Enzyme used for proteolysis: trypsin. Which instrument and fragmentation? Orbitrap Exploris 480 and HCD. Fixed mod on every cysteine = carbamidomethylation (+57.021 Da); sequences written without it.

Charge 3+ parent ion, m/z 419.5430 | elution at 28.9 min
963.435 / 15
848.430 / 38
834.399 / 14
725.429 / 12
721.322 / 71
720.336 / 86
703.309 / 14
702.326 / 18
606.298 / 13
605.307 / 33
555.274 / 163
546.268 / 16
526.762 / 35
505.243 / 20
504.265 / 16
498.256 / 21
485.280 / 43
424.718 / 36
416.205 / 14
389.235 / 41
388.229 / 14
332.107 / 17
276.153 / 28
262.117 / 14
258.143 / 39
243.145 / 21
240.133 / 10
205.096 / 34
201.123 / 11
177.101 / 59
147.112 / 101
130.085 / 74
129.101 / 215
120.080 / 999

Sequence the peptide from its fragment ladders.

The uncharged mass of the precursor at m/z 419.5430 (3+) is 1255.607 Da.

Stepping through the y ions from the C-terminus, beginning from water plus a proton (19.018):
y1 147.112: +128.094 = K
y2 276.153: +129.041 = E
y3 389.235: +113.082 = L/I
y4 504.265: +115.030 = D
y5 605.307: +101.042 = T
y6 720.336: +115.029 = D
y7 848.430: +128.094 = K
Remaining mass between the last y ion and MH+: 408.18 = a gap, left open

The b series goes from the N-terminus, and its starting value is a proton (1.007):
b2 205.096: +204.089 = possibly F + G (order not shown)
b3 262.117: +57.021 = G

Given the precursor mass, the b ion at 262.117 and the y ion at 848.430 break bonds that are 147.07 apart: F

Combined: [204.089 Da]GFKDTDLEK. These steps give only the mass of each gap. Mass does not tell L from I, so L stands for either.

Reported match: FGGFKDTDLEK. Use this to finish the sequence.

FG weighs 204.090, for the gap of 204.089.
Its calculated mass is 1255.608 Da, and the precursor gives 1255.607.

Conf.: 0.99
Fragment matches: 120.080 [imm F]; 129.101 [y1-H2O]; 555.274 [y10++]; 147.112 [y1]; 720.336 [y6]; 130.085 [y1-NH3]; 177.101 [a2]; 389.235 [y3]; 258.143 [y2-H2O]; 848.430 [y7]; 424.718 [y7++]; 526.762 [y9++]; 205.096 [b2]; 605.307 [y5]; 276.153 [y2]; 498.256 [y8++]; 702.326 [y6-H2O]; 332.107 [int DTD]; 504.265 [y4]; 546.268 [y10-H2O++]; 416.205 [y7-NH3++]; 262.117 [b3]; 703.309 [y6-NH3]